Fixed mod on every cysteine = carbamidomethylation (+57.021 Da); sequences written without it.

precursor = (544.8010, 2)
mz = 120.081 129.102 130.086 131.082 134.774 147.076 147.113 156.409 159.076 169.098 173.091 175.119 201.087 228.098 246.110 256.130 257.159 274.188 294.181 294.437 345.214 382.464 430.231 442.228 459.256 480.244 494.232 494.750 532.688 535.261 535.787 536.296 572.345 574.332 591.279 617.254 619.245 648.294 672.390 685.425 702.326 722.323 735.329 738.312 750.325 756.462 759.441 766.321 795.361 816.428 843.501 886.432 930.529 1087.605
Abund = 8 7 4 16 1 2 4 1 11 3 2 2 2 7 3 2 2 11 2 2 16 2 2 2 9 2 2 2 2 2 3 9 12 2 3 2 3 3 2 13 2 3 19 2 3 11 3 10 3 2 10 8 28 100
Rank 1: SASSALLNPTK
P(correct): 99%
Mods: none
Matched intensity: 41%
Cleavages seen: 8 of 10
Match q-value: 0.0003
From protein: Nicastrin (LOC113492661, A0A7E5VCS3)
Position in protein: 220-230
Neutral mass: 1087.587 Da
Marked peaks:
129.102  y1-H2O
130.086  y1-NH3
131.082  a2
147.113  y1
159.076  b2
228.098  b3-H2O
246.110  b3
345.214  y3
442.228  y4-NH3
459.256  y4
536.296  parent-NH3++
572.345  y5
685.425  y6
756.462  y7
843.501  y8
930.529  y9

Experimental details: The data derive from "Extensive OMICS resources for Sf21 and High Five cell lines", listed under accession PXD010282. Species listed for the study: Spodoptera frugiperda and Trichoplusia ni. Recorded for this sample: strain: High Five; material: cells; extract: tryptic peptides, high pH reversed-phase prefractionated; method: MaxQuant Andromeda peak list, HCD FTMS. Protease used: trypsin. These are deconvoluted peaks, so an ion of higher charge, the precursor included, can appear at its 1+ m/z.